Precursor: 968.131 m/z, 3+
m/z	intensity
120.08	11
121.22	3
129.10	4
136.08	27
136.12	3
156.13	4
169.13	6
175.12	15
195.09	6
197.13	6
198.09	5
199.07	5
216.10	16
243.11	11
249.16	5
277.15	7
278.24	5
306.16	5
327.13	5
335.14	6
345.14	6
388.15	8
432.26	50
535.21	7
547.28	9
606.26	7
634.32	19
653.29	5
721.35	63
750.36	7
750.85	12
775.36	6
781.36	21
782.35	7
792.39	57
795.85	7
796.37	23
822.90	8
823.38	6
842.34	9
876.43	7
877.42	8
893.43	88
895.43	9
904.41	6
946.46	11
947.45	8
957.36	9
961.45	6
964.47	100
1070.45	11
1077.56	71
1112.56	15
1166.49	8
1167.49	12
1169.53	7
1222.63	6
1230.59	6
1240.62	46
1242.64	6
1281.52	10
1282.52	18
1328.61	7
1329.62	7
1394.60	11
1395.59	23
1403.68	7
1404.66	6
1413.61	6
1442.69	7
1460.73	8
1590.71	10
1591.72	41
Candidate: GHSGSINQLAFSENGYYLATASSDGTVR 90%
Calculated monoisotopic mass: 2901.3529 Da
Explained intensity: 69%
Protein match: Pre-mRNA-processing factor 19 (TGME49_320210, A0A125YIX7)
Protein's organism: Toxoplasma gondii
Measured neutral mass: 2901.371 Da
Stretches of unproven order: G1-H2, S3-N7, L9-F11, S12-E13, G25-V27
Identified fragments:
- immonium F, 120.08
- immonium Y, 136.08
- y1, 175.12
- b2, 195.09
- int(NQ), 243.11
- int(YL-CO), 249.16
- int(YL), 277.15
- int(NGY), 335.14
- int(SENG), 388.15
- y4, 432.26
- y5, 547.28
- y6, 634.32
- b7, 653.29
- y7, 721.35
- b15++, 750.36
- y8-NH3, 775.36
- b8, 781.36
- y8, 792.39
- b16-NH3++, 823.38
- b9-H2O, 876.43
- b9-NH3, 877.42
- y9, 893.43
- b17-H2O++, 904.41
- y10-H2O, 946.46
- b18-NH3++, 961.45
- y10, 964.47
- y11, 1077.56
- b11, 1112.56
- b23-H2O++, 1169.53
- y12-H2O, 1222.63
- y23-NH3++, 1230.59
- y12, 1240.62
- b13, 1328.61
- b13 M+1, 1329.62
- y13, 1403.68
- b14, 1442.69
- y14, 1460.73

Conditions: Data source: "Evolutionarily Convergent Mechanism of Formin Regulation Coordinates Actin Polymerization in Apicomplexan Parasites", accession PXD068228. Species sampled: Toxoplasma gondii ME49. Sample conditions: strain: ME49; extract: in-gel tryptic digest. The peptides result from digestion with trypsin. Run on Orbitrap Eclipse.